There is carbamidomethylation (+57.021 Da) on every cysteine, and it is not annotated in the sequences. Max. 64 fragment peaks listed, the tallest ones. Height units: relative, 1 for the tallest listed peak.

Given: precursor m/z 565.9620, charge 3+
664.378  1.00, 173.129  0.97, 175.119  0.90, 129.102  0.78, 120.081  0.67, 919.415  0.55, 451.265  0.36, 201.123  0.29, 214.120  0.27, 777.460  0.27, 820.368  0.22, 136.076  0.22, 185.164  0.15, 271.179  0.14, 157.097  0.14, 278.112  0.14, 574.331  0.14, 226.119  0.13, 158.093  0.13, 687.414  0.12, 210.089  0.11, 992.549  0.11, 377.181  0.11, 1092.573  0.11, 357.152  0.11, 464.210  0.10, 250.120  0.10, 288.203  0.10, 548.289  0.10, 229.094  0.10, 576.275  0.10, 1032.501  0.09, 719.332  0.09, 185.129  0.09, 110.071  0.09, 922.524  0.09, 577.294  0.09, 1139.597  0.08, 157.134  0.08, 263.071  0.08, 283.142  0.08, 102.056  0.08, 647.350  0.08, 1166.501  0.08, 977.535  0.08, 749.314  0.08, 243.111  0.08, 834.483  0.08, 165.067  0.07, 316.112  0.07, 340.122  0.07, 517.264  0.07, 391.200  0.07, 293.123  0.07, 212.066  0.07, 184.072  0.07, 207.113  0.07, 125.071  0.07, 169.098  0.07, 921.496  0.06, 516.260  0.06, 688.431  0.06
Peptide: VGGDKFDEAIVNYIR
Probability correct: 99%
Modifications: none
Calculated monoisotopic mass: 1694.8628 Da
Share of listed intensity explained: 61%
Cleavages seen: 9 of 14
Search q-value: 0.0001
From protein: Cell shape-determining protein MreB (mreB, Q0KFF6)
Location: 190-204
Neutral mass: 1694.864 Da
What each peak is:
664.378  1.00 [y5], 173.129  0.97 [none], 175.119  0.90 [y1], 129.102  0.78 [a2], 120.081  0.67 [imm(F)], 919.415  0.55 [b9], 451.265  0.36 [y3], 201.123  0.29 [none], 214.120  0.27 [b3], 777.460  0.27 [y6], 820.368  0.22 [none], 136.076  0.22 [imm(Y)], 185.164  0.15 [none], 271.179  0.14 [y2-NH3], 157.097  0.14 [b2], 278.112  0.14 [int. NY], 574.331  0.14 [none], 226.119  0.13 [none], 158.093  0.13 [y1-NH3], 687.414  0.12 [none], 210.089  0.11 [none], 992.549  0.11 [none], 377.181  0.11 [int. VNY], 1092.573  0.11 [y9], 357.152  0.11 [none], 464.210  0.10 [none], 250.120  0.10 [int. NY-CO], 288.203  0.10 [y2], 548.289  0.10 [y4-NH3], 229.094  0.10 [none], 576.275  0.10 [none], 1032.501  0.09 [b10], 719.332  0.09 [b7], 185.129  0.09 [int. AI], 110.071  0.09 [none], 922.524  0.09 [none], 577.294  0.09 [none], 1139.597  0.08 [none], 157.134  0.08 [int. AI-CO], 263.071  0.08 [none], 283.142  0.08 [none], 102.056  0.08 [imm(E)], 647.350  0.08 [y5-NH3], 1166.501  0.08 [none], 977.535  0.08 [y8], 749.314  0.08 [none], 243.111  0.08 [none], 834.483  0.08 [none], 165.067  0.07 [none], 316.112  0.07 [int. DEA], 340.122  0.07 [none], 517.264  0.07 [none], 391.200  0.07 [int. DKF], 293.123  0.07 [none], 212.066  0.07 [none], 184.072  0.07 [none], 207.113  0.07 [none], 125.071  0.07 [none], 169.098  0.07 [none], 921.496  0.06 [none], 516.260  0.06 [none], 688.431  0.06 [none]

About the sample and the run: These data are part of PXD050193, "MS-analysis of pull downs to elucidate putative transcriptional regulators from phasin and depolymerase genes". Sample from Cupriavidus necator H16. Sample conditions: strain: Re2058/pCB113 (derived from H16); material: promoter pull-down eluate from crude protein extract; medium: mineral salts medium with canola oil and urea; treatment: promoter DNA pull-down. The digesting enzyme was trypsin. The mass spectrometer used for acquisition was Q Exactive HF. Charge deconvolution was applied to those fragments whose charge was readable.